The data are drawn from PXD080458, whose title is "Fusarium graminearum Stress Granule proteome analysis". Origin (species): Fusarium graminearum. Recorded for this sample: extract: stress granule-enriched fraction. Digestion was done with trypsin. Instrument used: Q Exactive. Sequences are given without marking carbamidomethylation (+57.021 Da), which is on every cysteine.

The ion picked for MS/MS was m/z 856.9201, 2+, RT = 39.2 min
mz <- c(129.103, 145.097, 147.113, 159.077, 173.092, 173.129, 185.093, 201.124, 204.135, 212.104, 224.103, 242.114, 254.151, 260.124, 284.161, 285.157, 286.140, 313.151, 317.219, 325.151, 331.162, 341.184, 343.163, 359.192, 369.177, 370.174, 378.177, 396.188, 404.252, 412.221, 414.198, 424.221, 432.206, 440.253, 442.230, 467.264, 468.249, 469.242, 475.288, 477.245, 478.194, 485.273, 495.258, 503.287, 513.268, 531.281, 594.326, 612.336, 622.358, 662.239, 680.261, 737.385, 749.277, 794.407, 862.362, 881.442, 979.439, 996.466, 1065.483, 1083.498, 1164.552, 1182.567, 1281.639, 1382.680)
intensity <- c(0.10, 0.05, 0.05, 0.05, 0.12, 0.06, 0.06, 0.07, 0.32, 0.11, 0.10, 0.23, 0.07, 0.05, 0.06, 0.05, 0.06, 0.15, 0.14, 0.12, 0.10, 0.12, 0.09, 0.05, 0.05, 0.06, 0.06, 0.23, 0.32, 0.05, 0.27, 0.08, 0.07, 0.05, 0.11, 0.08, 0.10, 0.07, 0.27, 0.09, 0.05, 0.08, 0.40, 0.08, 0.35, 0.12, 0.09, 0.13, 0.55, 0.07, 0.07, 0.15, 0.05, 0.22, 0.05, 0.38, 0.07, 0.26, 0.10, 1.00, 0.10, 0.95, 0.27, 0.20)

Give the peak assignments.
* 1083.498 = y11
* 1182.567 = y12
* 622.358 = y6
* 881.442 = y9
* 513.268 = b6-H2O
* 204.135 = y2
* 404.252 = y4
* 414.198 = b5-H2O
* 1281.639 = y13
* 475.288 = y5
* 996.466 = y10
* 242.114 = int(TGT-H2O)
* 794.407 = y8
* 1382.680 = y14
* 737.385 = y7
* 313.151 = b4-H2O
* 317.219 = y3
* 612.336 = b7-H2O
* 173.092 = b2
* 531.281 = b6
* 212.104 = b3-H2O
* 129.103 = y1-H2O
* 331.162 = b4
* 1164.552 = y12-H2O
* 1065.483 = y11-H2O
* 503.287 = a6
* 201.124 = int(TV)
* 979.439 = y10-NH3
* 432.206 = b5
* 173.129 = int(TV-CO)
* 145.097 = a2
* 260.124 = int(TGT)
* 147.113 = y1
* 159.077 = int(TG)
* 359.192 = int(GTTV)

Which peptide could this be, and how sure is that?
1. ATGTTVVSDSGDFASIGK (very strong)

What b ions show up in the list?
b2, b4, b5 and b6.

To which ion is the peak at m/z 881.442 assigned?
Assignment for m/z 881.442: y9, i.e. the last 9 residues (SGDFASIGK), charge 1+.

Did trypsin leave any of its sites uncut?
No site was missed.

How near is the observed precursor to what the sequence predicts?
Referenced to the computed m/z of 856.9205, the error is -0.5 ppm.